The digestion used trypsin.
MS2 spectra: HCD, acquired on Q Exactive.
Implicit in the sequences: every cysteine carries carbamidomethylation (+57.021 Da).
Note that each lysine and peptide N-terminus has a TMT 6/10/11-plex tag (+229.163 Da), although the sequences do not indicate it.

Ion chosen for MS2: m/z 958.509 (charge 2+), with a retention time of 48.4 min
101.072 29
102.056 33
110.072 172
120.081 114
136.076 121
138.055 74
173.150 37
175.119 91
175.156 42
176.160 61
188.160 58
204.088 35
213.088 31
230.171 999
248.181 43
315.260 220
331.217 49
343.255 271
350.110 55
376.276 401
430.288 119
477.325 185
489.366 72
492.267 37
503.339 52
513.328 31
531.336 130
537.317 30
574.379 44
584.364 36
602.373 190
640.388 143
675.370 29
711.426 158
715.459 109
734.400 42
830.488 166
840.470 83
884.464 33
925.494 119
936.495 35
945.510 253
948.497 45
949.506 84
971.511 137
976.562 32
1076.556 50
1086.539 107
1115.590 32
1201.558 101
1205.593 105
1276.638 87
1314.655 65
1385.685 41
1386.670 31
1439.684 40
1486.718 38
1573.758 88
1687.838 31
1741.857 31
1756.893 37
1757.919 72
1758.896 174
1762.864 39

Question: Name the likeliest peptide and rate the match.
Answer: ISTAIDDMEAYTK - very high

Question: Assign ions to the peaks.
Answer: 102.056 (Imm-E) | 136.076 (Imm-Y) | 230.171 (whole tag) | 315.260 (a1) | 343.255 (b1) | 376.276 (y1) | 430.288 (b2) | 477.325 (y2) | 503.339 (a3) | 513.328 (b3-H2O) | 531.336 (b3) | 574.379 (a4) | 584.364 (b4-H2O) | 602.373 (b4) | 640.388 (y3) | 711.426 (y4) | 715.459 (b5) | 830.488 (b6) | 840.470 (y5) | 945.510 (b7) | 949.506 (precursor-H2O^2+) | 971.511 (y6) | 1076.556 (b8) | 1086.539 (y7) | 1201.558 (y8) | 1205.593 (b9) | 1276.638 (b10) | 1314.655 (y9) | 1385.685 (y10) | 1439.684 (b11) | 1486.718 (y11) | 1573.758 (y12)

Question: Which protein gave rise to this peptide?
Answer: Deoxynucleoside triphosphate triphosphohydrolase SAMHD1 (SAMHD1, Q9Y3Z3), residues 409 to 421.

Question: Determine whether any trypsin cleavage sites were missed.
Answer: Count: 0.

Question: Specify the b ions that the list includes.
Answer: b1, b2, b3, b4, b5, b6, b7, b8, b9, b10 and b11.

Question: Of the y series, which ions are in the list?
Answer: y1, y2, y3, y4, y5, y6, y7, y8, y9, y10, y11 and y12.